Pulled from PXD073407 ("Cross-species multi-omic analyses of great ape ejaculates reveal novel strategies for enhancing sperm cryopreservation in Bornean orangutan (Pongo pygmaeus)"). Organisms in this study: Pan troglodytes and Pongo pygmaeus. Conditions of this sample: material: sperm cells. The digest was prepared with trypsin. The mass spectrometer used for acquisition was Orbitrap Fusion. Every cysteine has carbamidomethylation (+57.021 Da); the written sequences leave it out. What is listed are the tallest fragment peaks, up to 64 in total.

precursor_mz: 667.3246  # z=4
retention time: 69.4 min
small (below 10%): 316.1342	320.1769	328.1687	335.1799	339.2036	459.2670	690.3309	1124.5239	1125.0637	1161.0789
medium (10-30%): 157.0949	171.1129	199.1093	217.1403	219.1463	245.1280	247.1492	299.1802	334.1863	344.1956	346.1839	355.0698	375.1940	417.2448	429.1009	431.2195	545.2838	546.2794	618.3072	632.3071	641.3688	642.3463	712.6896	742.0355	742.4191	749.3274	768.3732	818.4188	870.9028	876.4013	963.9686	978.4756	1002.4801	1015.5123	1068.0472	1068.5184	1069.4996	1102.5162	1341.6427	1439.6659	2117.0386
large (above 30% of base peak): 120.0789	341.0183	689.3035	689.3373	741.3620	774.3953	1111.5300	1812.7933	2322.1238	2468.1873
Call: TPFVSPLLASQSLSIGNQVGSPESGR with a potassium ion in place of a proton (+37.956 Da) (unlocalised), 40%
Marked peaks:
y17²⁺ 870.9028
y21²⁺ 1068.0472
y22²⁺ 1111.5300
y23²⁺ 1161.0789
y24 2468.1873
b2 199.1093
b7 742.4191
y21-H2O 2117.0386
b3-H2O 328.1687
a2 171.1129
internal-PFV 344.1956
internal-PFVSPL 641.3688
immonium F 120.0789